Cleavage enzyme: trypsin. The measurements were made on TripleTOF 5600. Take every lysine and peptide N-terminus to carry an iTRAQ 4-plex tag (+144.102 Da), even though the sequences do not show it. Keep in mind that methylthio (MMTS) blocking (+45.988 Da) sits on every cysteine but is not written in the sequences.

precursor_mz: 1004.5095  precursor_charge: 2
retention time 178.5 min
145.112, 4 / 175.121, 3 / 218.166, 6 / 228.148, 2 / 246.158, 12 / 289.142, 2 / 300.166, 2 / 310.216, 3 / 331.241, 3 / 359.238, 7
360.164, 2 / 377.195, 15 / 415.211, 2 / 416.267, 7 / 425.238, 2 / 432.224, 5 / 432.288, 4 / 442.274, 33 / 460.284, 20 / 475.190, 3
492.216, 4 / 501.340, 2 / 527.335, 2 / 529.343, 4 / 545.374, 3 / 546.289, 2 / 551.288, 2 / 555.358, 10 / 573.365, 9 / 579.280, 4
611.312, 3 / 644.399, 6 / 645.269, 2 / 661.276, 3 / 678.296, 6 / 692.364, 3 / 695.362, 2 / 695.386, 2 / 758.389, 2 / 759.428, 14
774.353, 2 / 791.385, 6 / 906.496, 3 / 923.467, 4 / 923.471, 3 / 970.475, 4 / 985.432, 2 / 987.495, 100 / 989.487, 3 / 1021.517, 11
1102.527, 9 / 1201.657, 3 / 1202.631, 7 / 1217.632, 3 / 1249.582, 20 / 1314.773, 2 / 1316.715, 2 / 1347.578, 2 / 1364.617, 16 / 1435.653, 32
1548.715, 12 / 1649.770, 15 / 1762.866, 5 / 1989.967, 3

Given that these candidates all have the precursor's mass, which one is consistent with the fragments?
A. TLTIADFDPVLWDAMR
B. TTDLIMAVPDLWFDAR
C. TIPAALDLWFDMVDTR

Answer: A

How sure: 99%
Annotated peaks: y1 (175.121) | y3 (377.195) | y4 (492.216) | y5 (678.296) | y6 (791.385) | y8 (987.495) | y9 (1102.527) | y10 (1249.582) | y11 (1364.617) | y12 (1435.653) | y13 (1548.715) | y14 (1649.770) | y15 (1762.866) | b1 (246.158) | b2 (359.238) | b3 (460.284) | b4 (573.365) | b5 (644.399) | b6 (759.428) | b7 (906.496) | b8 (1021.517) | b10 (1217.632) | y3-NH3 (360.164) | y4-NH3 (475.190) | y5-NH3 (661.276) | y6-NH3 (774.353) | y8-NH3 (970.475) | y11-NH3 (1347.578) | b3-H2O (442.274) | b4-H2O (555.358) | a2 (331.241) | a3 (432.288) | a4 (545.374) | internal LW (300.166) | internal DPVL (425.238) | internal PVLWD (611.312)